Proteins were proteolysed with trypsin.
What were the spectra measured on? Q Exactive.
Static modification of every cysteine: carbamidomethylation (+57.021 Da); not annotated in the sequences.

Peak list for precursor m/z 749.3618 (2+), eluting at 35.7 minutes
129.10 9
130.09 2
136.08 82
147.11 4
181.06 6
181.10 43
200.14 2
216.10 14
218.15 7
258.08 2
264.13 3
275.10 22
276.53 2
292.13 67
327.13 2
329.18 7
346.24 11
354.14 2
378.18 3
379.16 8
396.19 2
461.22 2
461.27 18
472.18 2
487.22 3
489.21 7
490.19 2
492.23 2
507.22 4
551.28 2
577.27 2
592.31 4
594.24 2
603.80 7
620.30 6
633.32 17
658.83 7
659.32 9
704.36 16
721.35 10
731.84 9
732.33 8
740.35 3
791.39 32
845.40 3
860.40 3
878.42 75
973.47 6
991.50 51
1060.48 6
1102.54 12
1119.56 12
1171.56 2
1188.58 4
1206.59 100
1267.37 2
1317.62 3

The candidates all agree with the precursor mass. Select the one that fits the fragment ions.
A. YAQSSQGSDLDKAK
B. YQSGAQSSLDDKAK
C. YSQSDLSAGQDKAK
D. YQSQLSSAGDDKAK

Candidate D: YQSQLSSAGDDKAK.

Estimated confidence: 99%
Assigned peaks:
1206.59	y12
136.08	Y immonium
878.42	y9
292.13	b2
991.50	y10
791.39	y8
275.10	b2-NH3
461.27	y4
633.32	y6
704.36	y7
216.10	int(QS)
1102.54	y11-NH3
1119.56	y11
346.24	y3
659.32	y13-NH3++
129.10	y1-H2O
379.16	b3
218.15	y2
489.21	b4-H2O
658.83	y13-H2O++
329.18	int(SQL)
603.80	y12++
620.30	b5
1188.58	y12-H2O
147.11	y1
592.31	a5
507.22	b4
740.35	p-H2O++
264.13	a2
860.40	y9-H2O
1317.62	y13-NH3
396.19	y8++
490.19	b4-NH3
130.09	y1-NH3
551.28	y11-H2O++
200.14	y2-H2O